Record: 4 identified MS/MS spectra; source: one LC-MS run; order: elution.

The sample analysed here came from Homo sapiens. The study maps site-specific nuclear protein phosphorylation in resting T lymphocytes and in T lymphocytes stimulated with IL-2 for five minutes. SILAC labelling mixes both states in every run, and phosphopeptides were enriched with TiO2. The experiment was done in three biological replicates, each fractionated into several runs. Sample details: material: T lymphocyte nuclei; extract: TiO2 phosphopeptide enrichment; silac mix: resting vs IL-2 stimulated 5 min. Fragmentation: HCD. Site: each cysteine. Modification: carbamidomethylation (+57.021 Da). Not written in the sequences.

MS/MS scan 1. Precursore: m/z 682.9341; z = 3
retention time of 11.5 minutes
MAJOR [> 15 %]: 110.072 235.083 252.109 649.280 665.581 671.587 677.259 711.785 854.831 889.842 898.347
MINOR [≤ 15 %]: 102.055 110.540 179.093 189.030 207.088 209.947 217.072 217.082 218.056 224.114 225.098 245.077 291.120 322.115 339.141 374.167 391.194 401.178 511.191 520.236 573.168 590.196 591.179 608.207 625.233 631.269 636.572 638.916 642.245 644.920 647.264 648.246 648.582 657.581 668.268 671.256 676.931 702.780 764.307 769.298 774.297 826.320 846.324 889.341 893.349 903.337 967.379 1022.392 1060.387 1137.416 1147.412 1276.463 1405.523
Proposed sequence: NHSGNDERDEEDEERES
Confidence in the match: confident
Formula: C76H115N27O40
Monoisotopic mass: 2045.7795 Da
Mass error: +0.5 ppm
Backbone bonds with an ion: 14 of 16
Source protein: PHD finger protein 6 (PHF6, Q8IWS0)
Observed mass: 2045.780 Da
Assigned peaks:
mz,ion
898.347,y15^2
711.785,y11^2
252.109,b2
235.083,b2-17
854.831,y14^2
110.072,imm(H)
677.259,precursor-17^3
649.280,y5
889.842,y15-17^2
644.920,y16^3
889.341,y15-18^2
520.236,y4
702.780,y11-18^2
207.088,internal HS-18
224.114,a2
391.194,y3
1022.392,y8
647.264,y10^2
608.207,b6-17
625.233,b6
1137.416,y9
764.307,y6
676.931,precursor-18^3
322.115,b3-17
893.349,y7
102.055,imm(E)
339.141,b3
846.324,y14-17^2
217.082,y2-18
642.245,b11^2
826.320,y13^2
374.167,y3-17
225.098,internal HS
245.077,internal DE
769.298,y12^2
401.178,internal DER
631.269,y5-18

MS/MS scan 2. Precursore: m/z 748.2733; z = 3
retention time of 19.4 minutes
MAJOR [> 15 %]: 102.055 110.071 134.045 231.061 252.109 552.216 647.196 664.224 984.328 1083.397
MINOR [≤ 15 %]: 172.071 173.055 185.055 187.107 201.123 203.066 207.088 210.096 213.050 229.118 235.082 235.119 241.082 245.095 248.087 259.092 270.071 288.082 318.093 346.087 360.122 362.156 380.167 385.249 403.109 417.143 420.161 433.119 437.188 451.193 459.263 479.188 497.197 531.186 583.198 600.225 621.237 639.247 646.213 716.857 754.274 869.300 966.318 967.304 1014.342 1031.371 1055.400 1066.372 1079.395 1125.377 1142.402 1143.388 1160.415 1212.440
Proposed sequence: HNQGDSDDDVEETHPM(+15.99)DGND
Confidence in the match: confident
Formula: C85H123N27O43S
Monoisotopic mass: 2241.7989 Da
Mass error: -0.4 ppm
Backbone bonds with an ion: 13 of 19
Source protein: REST corepressor 3 (RCOR3, Q9P2K3)
Observed mass: 2241.798 Da
Assigned peaks:
mz,ion
984.328,b9
110.071,imm(H)
552.216,b5
252.109,b2
134.045,y1
664.224,y6
647.196,y6-17
231.061,y2-17
1083.397,b10
102.055,imm(E)
869.300,b8
754.274,b7
600.225,y6-64
1143.388,y10-17
362.156,b3-18
380.167,b3
639.247,b6
967.304,b9-17
203.066,internal DS
245.095,internal PM(+15.99)
531.186,internal PM(+15.99)DGN
318.093,internal DSD
966.318,b9-18
173.055,internal GD
1212.440,b11
433.119,internal DSDD
248.087,y2
1014.342,y9-17
437.188,b4
235.119,internal HP
497.197,internal EETH
229.118,internal VE
646.213,y6-18
621.237,b6-18
185.055,internal DS-18
288.082,y3-17
403.109,y4-17
1055.400,a10
241.082,internal EE-18
210.096,b4-18^2
417.143,internal PM(+15.99)DG
360.122,internal PM(+15.99)D
1031.371,y9
235.082,b2-17
1160.415,y10
346.087,internal DDD
172.071,internal GN
1066.372,b10-17
201.123,internal VE-28
259.092,internal EE
1142.402,y10-18
420.161,b4-17

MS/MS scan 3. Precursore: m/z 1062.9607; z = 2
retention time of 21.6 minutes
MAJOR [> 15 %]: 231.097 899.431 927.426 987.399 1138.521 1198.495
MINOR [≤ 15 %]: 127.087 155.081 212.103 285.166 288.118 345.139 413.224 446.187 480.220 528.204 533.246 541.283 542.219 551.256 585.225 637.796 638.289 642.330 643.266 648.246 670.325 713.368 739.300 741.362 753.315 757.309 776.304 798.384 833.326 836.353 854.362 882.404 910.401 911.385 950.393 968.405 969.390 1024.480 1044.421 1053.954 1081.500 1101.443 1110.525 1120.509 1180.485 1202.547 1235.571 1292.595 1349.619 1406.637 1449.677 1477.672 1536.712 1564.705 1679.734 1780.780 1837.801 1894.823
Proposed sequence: RQQQEAGEPGGPGGGASDTGGPD
Confidence in the match: confident
Formula: C83H129N29O37
Monoisotopic mass: 2123.9104 Da
Mass error: -1.7 ppm
Backbone bonds with an ion: 20 of 22
Source protein: E3 ubiquitin-protein ligase RING1 (RING1, Q06587)
Observed mass: 2123.907 Da
Assigned peaks:
mz,ion
927.426,b8
231.097,y2
1198.495,y15
899.431,a8
1138.521,b11
987.399,y12
670.325,b5
288.118,y3
1081.500,b10
798.384,b7
1044.421,y13
741.362,b6
1477.672,b16
1679.734,b18
446.187,y5
1349.619,b14
1180.485,y15-18
345.139,y4
910.401,b8-17
541.283,b4
1292.595,b13
1449.677,a16
155.081,internal PG
1406.637,b15
1110.525,a11
1894.823,b21
285.166,b2
648.246,y7
413.224,b3
713.368,a6
1024.480,b9
127.087,internal PG-28
969.390,y12-18
1564.705,b17
642.330,a5
776.304,y9
1101.443,y14
1053.954,precursor-18^2
1780.780,b19
1235.571,b12
1120.509,b11-18
212.103,internal PGG
1536.712,a17
638.289,b13-17^2
833.326,y10
637.796,b13-18^2
1837.801,b20

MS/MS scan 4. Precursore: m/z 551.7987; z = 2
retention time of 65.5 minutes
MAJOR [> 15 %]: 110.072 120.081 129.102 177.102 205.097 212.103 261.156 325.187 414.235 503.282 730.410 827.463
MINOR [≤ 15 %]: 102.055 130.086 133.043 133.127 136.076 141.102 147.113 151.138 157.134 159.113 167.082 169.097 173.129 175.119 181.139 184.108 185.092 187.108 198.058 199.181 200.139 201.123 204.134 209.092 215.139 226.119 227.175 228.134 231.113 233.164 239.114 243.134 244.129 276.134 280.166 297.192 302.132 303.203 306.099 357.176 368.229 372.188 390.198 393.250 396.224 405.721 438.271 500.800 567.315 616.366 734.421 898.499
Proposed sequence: GFAPNILENK
Confidence in the match: confident
Formula: C50H79N13O15
Monoisotopic mass: 1101.5819 Da
Mass error: +0.9 ppm
Backbone bonds with an ion: 8 of 9
Source protein: Alpha-enolase (ENO1, P06733)
Observed mass: 1101.583 Da
Assigned peaks:
mz,ion
177.102,a2
205.097,b2
120.081,imm(F)
212.103,internal PN
827.463,y7
325.187,internal PNI
129.102,y1-18
414.235,y7^2
261.156,y2
503.282,y4
730.410,y6
147.113,y1
616.366,y5
372.188,y3-18
898.499,y8
390.198,y3
102.055,imm(E)
567.315,internal PNILE
141.102,internal AP-28
130.086,y1-17
199.181,internal IL-28
228.134,internal NI
244.129,y2-17
405.721,y7-17^2
396.224,internal APNI
438.271,internal PNIL
276.134,b3
200.139,internal NI-28
169.097,internal AP
243.134,internal LE
184.108,internal PN-28
227.175,internal IL
357.176,internal LEN
215.139,internal LE-28